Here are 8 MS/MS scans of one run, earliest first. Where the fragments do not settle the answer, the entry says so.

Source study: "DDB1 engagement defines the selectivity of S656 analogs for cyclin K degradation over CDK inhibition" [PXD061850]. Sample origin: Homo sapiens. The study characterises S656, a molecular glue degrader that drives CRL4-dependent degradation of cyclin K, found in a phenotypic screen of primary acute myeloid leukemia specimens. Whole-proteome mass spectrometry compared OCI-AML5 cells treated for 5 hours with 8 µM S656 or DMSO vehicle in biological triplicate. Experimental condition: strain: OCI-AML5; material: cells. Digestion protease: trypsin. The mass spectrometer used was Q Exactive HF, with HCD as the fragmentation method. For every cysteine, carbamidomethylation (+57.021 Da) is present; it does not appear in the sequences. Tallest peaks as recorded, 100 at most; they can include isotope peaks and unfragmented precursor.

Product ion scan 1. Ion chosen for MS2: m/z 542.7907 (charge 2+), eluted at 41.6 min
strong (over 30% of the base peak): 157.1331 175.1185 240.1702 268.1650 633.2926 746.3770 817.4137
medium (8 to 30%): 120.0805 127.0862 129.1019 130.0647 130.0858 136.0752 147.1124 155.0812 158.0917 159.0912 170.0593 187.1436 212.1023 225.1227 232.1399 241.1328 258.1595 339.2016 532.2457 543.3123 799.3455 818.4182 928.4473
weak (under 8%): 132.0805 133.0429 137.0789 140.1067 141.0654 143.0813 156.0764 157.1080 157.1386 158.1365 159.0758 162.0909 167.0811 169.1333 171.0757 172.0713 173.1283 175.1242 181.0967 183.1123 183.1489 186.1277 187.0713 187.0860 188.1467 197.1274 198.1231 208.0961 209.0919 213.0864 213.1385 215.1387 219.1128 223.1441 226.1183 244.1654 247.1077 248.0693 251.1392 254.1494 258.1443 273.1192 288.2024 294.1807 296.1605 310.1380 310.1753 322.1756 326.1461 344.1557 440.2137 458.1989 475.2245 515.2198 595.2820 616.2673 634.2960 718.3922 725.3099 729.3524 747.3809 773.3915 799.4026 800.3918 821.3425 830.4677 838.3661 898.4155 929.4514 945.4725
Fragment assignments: 817.4137 y8; 268.1650 b2; 633.2926 y6; 240.1702 a2; 746.3770 y7; 175.1185 y1; 532.2457 y5; 339.2016 b3; 232.1399 y2; 818.4182 y8 iso1; 187.1436 int. LT-CO; 928.4473 y9-NH3; 158.0917 y1-NH3; 747.3809 y7 iso1; 634.2960 y6 iso1; 458.1989 y4-NH3; 322.1756 b3-NH3; 140.1067 b1; 515.2198 y5-NH3; 197.1274 int. LT-H2O; 159.0758 int. TG; 945.4725 y9; 344.1557 y3-NH3; 273.1192 int. TGN; 215.1387 int. LT; 475.2245 y4; 800.3918 y8-NH3; 729.3524 y7-NH3; 188.1467 int. LT-CO iso1; 251.1392 b2-NH3; 616.2673 y6-NH3; 929.4514 y9-NH3 iso1; 141.0654 int. TG-H2O; 157.1080 y1-H2O; 799.4026 y8-H2O; 187.0713 int. EG; 172.0713 int. GN
Leading candidate: (+26.02)-LQALTGNEGR
Certainty: probable, 85%
Precursor error: -0.4 ppm | Protein: Anamorsin (CIAPIN1, Q6FI81)

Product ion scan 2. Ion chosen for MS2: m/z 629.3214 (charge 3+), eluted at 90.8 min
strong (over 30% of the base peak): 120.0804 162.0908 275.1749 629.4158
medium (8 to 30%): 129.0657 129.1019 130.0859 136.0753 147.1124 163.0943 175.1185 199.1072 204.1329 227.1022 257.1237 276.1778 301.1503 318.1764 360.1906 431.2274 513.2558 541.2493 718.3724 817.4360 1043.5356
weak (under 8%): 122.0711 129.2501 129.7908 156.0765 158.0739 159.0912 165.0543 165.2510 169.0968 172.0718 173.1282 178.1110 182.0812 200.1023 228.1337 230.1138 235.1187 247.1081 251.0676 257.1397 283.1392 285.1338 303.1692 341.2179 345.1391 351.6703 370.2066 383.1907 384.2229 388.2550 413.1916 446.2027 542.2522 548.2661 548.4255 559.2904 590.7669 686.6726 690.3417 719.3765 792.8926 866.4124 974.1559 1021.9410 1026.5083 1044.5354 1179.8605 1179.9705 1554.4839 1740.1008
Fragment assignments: 275.1749 a2; 120.0804 F immonium; 129.1019 y1-H2O; 204.1329 y2; 147.1124 y1; 136.0753 Y immonium; 257.1237 int. GAQ; 318.1764 y3; 227.1022 int. PE; 360.1906 b3; 1043.5356 y10; 130.0859 y1-NH3; 276.1778 a2 iso1; 431.2274 b4; 301.1503 y3-NH3; 129.0657 int. GA; 199.1072 int. PE-CO; 817.4360 y8; 718.3724 y7; 303.1692 b2; 257.1397 int. FH-CO; 1026.5083 y10-NH3; 200.1023 int. AQ; 548.2661 y5; 285.1338 int. FH; 1044.5354 y10 iso1; 383.1907 int. PEVG; 413.1916 int. QFH; 719.3765 y7 iso1; 235.1187 int. HP; 559.2904 b5; 345.1391 int. TEN; 172.0718 int. NG
Leading candidate: (+26.02)-LYGAQFHPEVGLTENGK
Certainty: probable, 90%
Precursor error: +2.8 ppm | Protein: GMP synthase [glutamine-hydrolyzing] (GMPS, P49915)

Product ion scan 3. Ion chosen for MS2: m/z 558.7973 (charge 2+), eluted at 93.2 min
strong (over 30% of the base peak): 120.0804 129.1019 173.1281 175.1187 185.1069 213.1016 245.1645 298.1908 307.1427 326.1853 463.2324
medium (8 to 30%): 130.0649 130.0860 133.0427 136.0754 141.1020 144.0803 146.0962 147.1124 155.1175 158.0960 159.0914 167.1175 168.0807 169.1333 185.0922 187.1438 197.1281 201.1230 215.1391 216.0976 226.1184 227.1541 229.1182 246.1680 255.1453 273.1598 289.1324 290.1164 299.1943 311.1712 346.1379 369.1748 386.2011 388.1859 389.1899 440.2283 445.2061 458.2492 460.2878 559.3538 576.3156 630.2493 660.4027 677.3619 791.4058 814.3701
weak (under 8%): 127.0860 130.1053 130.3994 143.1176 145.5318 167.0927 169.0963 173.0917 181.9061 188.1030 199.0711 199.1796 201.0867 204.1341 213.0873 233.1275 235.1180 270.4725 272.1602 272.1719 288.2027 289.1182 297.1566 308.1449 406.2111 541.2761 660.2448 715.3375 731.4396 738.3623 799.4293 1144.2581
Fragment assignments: 298.1908 a2; 307.1427 y2; 129.1019 y1-H2O; 326.1853 b2; 463.2324 y4; 147.1124 y1; 133.0427 C(cam) immonium; 576.3156 y5; 130.0860 y1-NH3; 159.0914 W immonium; 791.4058 y7; 289.1324 y2-H2O; 290.1164 y2-NH3; 386.2011 int. NTLG; 677.3619 y6; 440.2283 b3; 299.1943 a2 iso1; 541.2761 b4; 272.1602 int. TLG; 406.2111 y3; 308.1449 y2 iso1; 130.1053 y1-H2O iso1
Leading candidate: (+26.02)-LWNTLGVCK
Certainty: probable, 90%
Precursor error: +0.3 ppm | Protein: Small ribosomal subunit protein RACK1 (RACK1, P63244)

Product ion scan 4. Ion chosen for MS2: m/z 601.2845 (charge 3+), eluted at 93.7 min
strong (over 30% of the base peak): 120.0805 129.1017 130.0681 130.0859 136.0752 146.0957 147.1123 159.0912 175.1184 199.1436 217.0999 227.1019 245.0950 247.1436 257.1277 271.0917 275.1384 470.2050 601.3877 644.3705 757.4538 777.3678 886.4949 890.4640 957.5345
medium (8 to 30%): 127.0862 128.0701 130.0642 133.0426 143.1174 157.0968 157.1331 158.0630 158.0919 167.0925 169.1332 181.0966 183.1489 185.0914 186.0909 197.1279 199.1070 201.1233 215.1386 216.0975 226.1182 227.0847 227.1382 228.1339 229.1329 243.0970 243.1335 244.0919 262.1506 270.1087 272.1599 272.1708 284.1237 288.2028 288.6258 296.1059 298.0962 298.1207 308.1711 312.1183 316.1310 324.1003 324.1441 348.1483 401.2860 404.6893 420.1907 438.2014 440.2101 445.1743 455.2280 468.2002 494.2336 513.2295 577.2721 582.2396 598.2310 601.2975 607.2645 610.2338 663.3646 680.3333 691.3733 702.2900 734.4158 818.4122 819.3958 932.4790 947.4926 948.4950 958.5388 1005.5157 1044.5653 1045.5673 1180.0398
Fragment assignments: 120.0805 F immonium; 136.0752 Y immonium; 247.1436 a2; 129.1017 y1-H2O; 257.1277 b2-H2O; 777.3678 y6; 470.2050 y3; 146.0957 a1; 275.1384 b2; 130.0859 y1-NH3; 147.1123 y1; 607.2645 y4; 420.1907 b3-H2O; 468.2002 int. GLHC; 133.0426 C(cam) immonium; 598.2310 b4; 308.1711 int. GLH; 438.2014 b3
Leading candidate: (+26.02)-FTYCSQVLGLHCYK
Certainty: probable, 90%
Precursor error: -0.6 ppm | Protein: E3 ubiquitin/ISG15 ligase TRIM25 (TRIM25, Q14258)

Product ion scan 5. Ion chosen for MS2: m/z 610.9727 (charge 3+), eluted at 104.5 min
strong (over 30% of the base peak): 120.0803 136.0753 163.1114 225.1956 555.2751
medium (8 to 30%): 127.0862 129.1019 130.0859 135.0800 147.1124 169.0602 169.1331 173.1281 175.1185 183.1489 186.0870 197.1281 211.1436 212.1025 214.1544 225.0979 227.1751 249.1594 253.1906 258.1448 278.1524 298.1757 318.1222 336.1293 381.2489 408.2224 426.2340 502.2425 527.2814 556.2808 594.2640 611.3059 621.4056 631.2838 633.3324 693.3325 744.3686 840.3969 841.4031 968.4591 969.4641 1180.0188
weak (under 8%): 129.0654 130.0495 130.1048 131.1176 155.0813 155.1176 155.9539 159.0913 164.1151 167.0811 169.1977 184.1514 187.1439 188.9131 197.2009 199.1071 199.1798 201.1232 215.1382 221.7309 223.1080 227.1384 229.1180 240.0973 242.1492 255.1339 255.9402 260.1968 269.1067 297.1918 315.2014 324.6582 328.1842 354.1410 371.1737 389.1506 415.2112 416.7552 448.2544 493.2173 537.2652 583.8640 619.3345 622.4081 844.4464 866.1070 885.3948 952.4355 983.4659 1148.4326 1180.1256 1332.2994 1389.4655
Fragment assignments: 136.0753 Y immonium; 555.2751 b5; 147.1124 y1; 426.2340 b4; 129.1019 y1-H2O; 169.1331 a2; 197.1281 b2; 130.0859 y1-NH3; 408.2224 b4-H2O; 278.1524 y2; 744.3686 y6; 502.2425 y4; 527.2814 a5; 336.1293 int. ESH-H2O; 556.2808 b5 iso1; 631.2838 y5; 298.1757 b3; 415.2112 y3; 354.1410 int. ESH; 983.4659 y8-NH3; 537.2652 b5-H2O; 130.1048 y1-H2O iso1
Leading candidate: (+26.02)-LGTQEYLQQLESHMK
Certainty: probable, 90%
Precursor error: -1.0 ppm | Protein: Enhancer of mRNA-decapping protein 4 (EDC4, Q6P2E9)

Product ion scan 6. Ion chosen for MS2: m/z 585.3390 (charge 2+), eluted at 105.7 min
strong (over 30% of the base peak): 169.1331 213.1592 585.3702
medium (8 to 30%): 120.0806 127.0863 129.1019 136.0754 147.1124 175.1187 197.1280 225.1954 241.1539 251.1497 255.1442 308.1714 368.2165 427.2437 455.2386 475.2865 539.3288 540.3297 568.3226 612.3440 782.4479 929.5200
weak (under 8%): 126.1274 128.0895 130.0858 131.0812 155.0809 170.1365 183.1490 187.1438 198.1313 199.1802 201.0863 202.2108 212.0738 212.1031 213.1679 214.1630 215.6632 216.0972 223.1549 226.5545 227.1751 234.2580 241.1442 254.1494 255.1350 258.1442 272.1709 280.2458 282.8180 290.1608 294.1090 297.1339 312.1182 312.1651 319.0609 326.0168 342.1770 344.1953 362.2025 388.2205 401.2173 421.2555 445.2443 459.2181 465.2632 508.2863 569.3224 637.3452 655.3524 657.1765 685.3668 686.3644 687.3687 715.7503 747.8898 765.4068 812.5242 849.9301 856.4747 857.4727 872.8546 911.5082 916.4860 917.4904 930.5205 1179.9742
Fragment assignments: 213.1592 a2; 241.1539 b2; 782.4479 y7; 929.5200 y8; 120.0806 F immonium; 308.1714 int. GLH; 455.2386 int. FGLH; 475.2865 y4; 147.1124 y1; 129.1019 y1-H2O; 612.3440 y5; 214.1630 a2 iso1; 130.0858 y1-NH3; 930.5205 y8 iso1; 362.2025 y3; 258.1442 y2-NH3; 421.2555 int. GLHL; 445.2443 b4; 465.2632 y8^2+; 388.2205 b3; 911.5082 y8-H2O; 344.1953 y3-H2O
Leading candidate: (+26.02)-TLFGLHLSQK
Certainty: favoured, 80%

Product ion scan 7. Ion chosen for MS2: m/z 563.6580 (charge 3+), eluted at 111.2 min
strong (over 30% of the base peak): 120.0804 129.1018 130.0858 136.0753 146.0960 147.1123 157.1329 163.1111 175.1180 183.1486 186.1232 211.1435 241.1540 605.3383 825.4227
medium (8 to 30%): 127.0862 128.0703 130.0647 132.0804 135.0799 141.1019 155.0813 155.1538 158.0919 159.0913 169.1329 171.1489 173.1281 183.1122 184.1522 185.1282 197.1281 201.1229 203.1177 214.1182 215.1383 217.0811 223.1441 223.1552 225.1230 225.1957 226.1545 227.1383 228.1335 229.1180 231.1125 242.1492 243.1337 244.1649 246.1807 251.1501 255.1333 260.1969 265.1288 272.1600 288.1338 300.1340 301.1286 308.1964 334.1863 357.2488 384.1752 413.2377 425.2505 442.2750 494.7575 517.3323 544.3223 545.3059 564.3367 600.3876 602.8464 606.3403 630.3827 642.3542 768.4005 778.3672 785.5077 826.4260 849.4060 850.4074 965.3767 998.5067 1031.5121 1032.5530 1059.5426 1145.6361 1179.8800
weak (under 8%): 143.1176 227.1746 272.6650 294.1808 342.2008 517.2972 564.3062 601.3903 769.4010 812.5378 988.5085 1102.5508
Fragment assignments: 183.1486 a2; 211.1435 b2; 147.1123 y1; 129.1018 y1-H2O; 130.0858 y1-NH3; 246.1807 y2; 517.3323 y5; 334.1863 int. PVH; 308.1964 b3; 1059.5426 b10; 544.3223 b5; 272.1600 int. AIS; 1145.6361 y11; 184.1522 a2 iso1; 1032.5530 y10; 494.7575 b9^2+; 988.5085 b9; 272.6650 b5^2+
Leading candidate: (+26.02)-IAPVHIDSEAISALVK
Certainty: probable, 90%
Precursor error: +0.8 ppm | Protein: Sister chromatid cohesion protein PDS5 homolog A (PDS5A, Q29RF7)

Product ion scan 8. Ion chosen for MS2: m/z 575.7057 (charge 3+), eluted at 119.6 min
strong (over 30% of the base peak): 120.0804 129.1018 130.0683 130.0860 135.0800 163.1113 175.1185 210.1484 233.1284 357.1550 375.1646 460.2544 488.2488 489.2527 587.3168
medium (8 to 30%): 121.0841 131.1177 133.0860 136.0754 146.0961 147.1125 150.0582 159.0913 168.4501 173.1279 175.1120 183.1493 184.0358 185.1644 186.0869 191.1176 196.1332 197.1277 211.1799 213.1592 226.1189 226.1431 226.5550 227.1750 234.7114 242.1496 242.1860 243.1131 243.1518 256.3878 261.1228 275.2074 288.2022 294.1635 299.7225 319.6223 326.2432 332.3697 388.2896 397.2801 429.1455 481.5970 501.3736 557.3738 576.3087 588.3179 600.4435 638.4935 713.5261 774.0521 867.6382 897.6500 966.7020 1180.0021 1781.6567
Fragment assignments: 488.2488 b4; 129.1018 y1-H2O; 375.1646 b3; 120.0804 F immonium; 587.3168 b5; 489.2527 b4 iso1; 357.1550 b3-H2O; 233.1284 a2; 130.0860 y1-NH3; 460.2544 a4; 326.2432 int. LVL; 147.1125 y1; 397.2801 int. ALLV; 897.6500 y8; 501.3736 y4; 388.2896 y3; 588.3179 b5 iso1; 600.4435 y5; 261.1228 b2; 275.2074 y2; 146.0961 a1; 713.5261 y6; 121.0841 F immonium iso1; 243.1131 b2-H2O
Leading candidate: (+26.02)-FSNLVLQALLVLLKK
Certainty: probable, 90%
Precursor error: -0.7 ppm | Protein: Vesicle-fusing ATPase (NSF, P46459)